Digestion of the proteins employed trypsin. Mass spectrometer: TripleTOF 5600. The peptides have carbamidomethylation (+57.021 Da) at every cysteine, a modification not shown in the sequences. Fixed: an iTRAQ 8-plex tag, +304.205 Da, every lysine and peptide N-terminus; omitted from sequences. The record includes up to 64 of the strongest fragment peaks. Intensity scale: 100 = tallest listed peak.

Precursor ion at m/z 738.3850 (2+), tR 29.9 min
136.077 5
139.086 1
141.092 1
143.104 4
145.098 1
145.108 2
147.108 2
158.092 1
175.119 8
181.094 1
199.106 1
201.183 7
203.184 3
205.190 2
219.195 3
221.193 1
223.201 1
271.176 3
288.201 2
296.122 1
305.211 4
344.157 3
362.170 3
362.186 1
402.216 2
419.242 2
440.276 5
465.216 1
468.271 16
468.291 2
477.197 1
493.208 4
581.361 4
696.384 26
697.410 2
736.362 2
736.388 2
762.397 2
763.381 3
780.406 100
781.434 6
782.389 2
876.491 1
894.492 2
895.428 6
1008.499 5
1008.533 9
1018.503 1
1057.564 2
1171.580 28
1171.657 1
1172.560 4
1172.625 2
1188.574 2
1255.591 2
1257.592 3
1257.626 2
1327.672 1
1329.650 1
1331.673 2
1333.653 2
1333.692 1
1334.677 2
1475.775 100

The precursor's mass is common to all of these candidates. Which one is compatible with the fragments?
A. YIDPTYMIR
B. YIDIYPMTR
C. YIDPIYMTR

The answer is A, YIDPTYMIR. Per candidate, the matched b and y ions number 12 for A, 7 for B and 7 for C.

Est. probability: 99%
Ion assignments: 136.08 Y immonium, 158.09 y_1-NH3, 175.12 y_1, 199.11 int PT, 271.18 y_2-NH3, 288.20 y_2, 305.21 cleaved tag, 344.16 int PTY-H2O, 362.17 int PTY, 402.22 y_3-NH3, 419.24 y_3, 440.28 a_1, 468.27 b_1, 477.20 int DPTY, 493.21 int PTYM, 581.36 b_2, 696.38 b_3, 762.40 y_6-H2O, 763.38 y_6-NH3, 780.41 y_6, 876.49 b_5-H2O, 894.49 b_5, 895.43 y_7, 1008.53 y_8, 1057.56 b_6, 1188.57 b_7, 1475.78 p